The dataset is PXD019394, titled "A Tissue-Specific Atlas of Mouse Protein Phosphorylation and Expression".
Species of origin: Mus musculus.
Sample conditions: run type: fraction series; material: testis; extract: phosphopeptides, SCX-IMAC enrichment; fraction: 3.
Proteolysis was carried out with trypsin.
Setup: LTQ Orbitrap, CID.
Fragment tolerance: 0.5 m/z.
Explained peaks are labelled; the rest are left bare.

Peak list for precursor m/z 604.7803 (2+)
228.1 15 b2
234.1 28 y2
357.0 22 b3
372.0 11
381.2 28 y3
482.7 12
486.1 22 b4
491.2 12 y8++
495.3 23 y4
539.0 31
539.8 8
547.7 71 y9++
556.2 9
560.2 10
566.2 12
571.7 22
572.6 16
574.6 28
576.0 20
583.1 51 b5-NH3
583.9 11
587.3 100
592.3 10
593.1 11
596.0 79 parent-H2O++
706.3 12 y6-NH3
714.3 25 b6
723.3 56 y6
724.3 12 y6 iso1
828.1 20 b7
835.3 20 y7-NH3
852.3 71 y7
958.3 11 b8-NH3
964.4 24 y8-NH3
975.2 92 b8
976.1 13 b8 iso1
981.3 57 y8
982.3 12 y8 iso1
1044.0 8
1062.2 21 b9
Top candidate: [Carbamyl]-AIEENNNFSK [0.45]; alternatively [Carbamyl]-ALEENNNFSK [0.45]
The I/L forms fit the peaks equally well.
Precursor neutral mass: 1207.546 Da